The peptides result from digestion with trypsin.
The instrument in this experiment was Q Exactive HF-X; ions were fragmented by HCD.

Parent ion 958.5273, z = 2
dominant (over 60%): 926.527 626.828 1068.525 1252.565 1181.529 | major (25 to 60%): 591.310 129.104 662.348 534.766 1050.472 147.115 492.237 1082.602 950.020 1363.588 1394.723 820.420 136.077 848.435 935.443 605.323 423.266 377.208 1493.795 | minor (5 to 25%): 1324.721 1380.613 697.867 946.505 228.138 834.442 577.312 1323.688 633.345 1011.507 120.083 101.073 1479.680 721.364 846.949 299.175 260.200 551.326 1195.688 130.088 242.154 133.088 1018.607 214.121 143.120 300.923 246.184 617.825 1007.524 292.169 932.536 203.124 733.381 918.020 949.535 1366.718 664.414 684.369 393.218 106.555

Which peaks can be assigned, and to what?
ion	m/z
y1 +K	147.115
y2 +L	260.200
y3 +Y	423.266
y4 +Q	551.326
y5 +L	664.414
y9	1082.602
y10 +I	1195.688
y11 +E	1324.721
b2 +KY	292.169
b3 +T	393.218
b6 +AQE	721.364
b7 +I	834.442
b11²⁺	626.828
b13 +LQ	1493.795
y1-H2O	129.104
y1-NH3	130.088
y9-CH4SO	1018.607
b11-H2O²⁺	617.825
b14-NH3²⁺	820.420
p-CH4SO²⁺	926.527
p-H2O²⁺	949.535
p-NH3²⁺	950.020
Imm-Q	101.073
Imm-Y	136.077

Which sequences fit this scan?
KYTAQEISAM[Oxidation]ILQYLK (firm, 99%)